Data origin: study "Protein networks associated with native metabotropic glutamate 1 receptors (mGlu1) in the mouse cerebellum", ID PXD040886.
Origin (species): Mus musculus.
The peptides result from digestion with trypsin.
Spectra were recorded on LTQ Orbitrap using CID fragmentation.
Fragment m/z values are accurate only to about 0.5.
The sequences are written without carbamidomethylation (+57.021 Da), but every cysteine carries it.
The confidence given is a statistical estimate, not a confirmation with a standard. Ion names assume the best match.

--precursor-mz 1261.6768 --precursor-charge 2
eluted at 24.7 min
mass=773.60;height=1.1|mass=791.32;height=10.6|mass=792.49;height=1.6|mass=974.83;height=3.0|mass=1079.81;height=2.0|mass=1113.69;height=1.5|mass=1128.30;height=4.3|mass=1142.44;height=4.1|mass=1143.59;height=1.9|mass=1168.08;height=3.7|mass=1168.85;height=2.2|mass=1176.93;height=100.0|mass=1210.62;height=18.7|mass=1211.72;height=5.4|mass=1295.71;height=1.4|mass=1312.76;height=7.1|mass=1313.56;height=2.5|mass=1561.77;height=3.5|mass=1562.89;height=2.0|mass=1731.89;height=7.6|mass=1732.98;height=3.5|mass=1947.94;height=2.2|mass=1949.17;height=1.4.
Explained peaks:
m/z 791.32: y7
m/z 1113.69: y10 +PPQ
m/z 1210.62: y11 +P
m/z 1947.94: y17
m/z 974.83: y17^2+
m/z 1128.30: y20^2+ +PPL
m/z 1176.93: y21^2+ +P
m/z 1312.76: b12
m/z 1731.89: b16
m/z 1295.71: b12-NH3
m/z 792.49: y7 M+1
m/z 1211.72: y11 M+1
m/z 1313.56: b12 M+1
m/z 1732.98: b16 M+1
Hits:
#1 GLPPPLPQQQQQPPPQPPPQQPK (0.90)
Elemental formula: C115H180N32O32
Calculated mass: 2521.3441 Da
Intensity explained: 89%
Bond coverage: 6 of 22
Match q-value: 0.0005
From protein: Metabotropic glutamate receptor 1 (Grm1, P97772)
Location: 1012-1034
Protein's organism: Mus musculus